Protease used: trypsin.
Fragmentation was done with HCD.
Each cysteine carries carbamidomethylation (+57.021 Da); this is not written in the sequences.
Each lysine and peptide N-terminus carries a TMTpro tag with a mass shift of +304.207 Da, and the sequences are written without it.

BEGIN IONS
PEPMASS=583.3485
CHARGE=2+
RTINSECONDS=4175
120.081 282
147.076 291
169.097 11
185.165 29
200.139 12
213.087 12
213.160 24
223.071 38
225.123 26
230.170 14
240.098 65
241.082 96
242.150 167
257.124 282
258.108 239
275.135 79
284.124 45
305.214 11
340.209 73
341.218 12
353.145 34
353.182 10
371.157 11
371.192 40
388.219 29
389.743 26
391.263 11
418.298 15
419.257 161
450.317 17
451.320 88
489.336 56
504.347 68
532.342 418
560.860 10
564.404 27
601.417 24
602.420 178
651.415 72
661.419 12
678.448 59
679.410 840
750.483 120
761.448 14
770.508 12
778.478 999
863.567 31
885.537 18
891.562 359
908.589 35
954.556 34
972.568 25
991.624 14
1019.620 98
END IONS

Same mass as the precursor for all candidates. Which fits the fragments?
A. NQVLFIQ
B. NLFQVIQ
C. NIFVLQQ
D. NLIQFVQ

C, peptide NIFVLQQ.

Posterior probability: 0.99
Annotated peaks: 120.08 is imm(F) | 147.08 is y1 | 185.17 is int VL-CO | 213.16 is int VL | 242.15 is int LQ | 257.12 is y2-H2O | 258.11 is y2-NH3 | 275.14 is y2 | 305.21 is cleaved tag | 341.22 is int VLQ | 371.19 is y3-NH3 | 388.22 is y3 | 391.26 is a1 | 419.26 is b1 | 504.35 is a2 | 532.34 is b2 | 651.42 is a3 | 679.41 is b3 | 750.48 is a4 | 761.45 is b4-NH3 | 778.48 is b4 | 863.57 is a5 | 891.56 is b5 | 991.62 is a6 | 1019.62 is b6